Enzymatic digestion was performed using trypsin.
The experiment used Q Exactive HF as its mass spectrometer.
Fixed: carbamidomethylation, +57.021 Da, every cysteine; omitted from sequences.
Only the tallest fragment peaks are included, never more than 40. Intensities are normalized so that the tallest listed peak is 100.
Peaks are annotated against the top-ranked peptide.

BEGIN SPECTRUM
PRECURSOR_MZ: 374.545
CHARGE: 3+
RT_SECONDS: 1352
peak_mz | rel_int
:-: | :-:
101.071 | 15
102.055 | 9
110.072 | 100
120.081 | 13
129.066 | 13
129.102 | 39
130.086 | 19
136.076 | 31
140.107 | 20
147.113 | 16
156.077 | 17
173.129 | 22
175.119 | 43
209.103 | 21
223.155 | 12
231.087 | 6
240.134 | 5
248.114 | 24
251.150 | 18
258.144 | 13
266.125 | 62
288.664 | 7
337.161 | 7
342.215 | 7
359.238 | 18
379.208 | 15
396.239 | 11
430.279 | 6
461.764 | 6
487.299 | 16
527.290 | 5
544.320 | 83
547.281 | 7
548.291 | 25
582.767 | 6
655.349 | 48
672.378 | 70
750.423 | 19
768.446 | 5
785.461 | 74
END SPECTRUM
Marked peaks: y1 +R (175.12), y2 +K[Propionyl] (359.24), y3 +A (430.28), y4 +G (487.30), y5 +G (544.32), y6 +Q (672.38), y7 +L (785.46), y8²⁺ +H (461.76), b2 +AG (129.07), b4 +AH (337.16), y2-NH3 (342.22), y5-NH3 (527.29), y6-NH3 (655.35), a2 (101.07), internal AH (209.10), internal HL-CO (223.16), internal HL (251.15), internal GAH (266.13), internal HLQ (379.21), H immonium (110.07)
Best candidate: AGAHLQGGAK[Propionyl]R
ID confidence: fairly high
Formula: C47H80N18O14; Calculated mass: 1120.6101 Da; Intensity explained: 67%; Cleavages seen: 9 of 10; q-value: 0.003